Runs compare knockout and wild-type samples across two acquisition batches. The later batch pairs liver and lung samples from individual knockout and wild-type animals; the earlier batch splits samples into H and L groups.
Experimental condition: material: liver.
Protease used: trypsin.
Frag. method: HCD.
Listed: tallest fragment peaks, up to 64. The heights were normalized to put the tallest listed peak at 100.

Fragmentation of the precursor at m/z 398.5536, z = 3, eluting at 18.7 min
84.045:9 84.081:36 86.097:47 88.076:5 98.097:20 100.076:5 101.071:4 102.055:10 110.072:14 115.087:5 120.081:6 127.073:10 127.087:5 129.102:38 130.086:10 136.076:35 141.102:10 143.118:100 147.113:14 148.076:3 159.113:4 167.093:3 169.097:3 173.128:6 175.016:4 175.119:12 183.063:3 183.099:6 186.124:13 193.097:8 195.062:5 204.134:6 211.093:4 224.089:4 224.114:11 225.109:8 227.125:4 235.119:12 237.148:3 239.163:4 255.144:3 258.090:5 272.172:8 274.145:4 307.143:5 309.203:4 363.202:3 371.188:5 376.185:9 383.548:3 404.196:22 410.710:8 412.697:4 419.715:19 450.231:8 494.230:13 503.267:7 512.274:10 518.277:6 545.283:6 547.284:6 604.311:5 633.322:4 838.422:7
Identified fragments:
- 143.118: a(1)
- 86.097: imm L/I
- 129.102: y(1)-H2O
- 84.081: imm K-NH3
- 404.196: y(3)
- 419.715: y(7)^2
- 147.113: y(1)
- 110.072: imm H
- 186.124: int(GK)
- 235.119: int(PH)
- 512.274: y(9)^2
- 130.086: y(1)-NH3
- 410.710: y(7)-H2O^2
- 838.422: y(7)
- 503.267: y(4)
- 258.090: int(PC(cam))
- 371.188: y(6)^2
- 307.143: y(2)
- 604.311: y(5)
Interpretation: (cam)-IGKPHTVPC(cam)K (60%); IGK(cam)PHTVPC(cam)K (5%)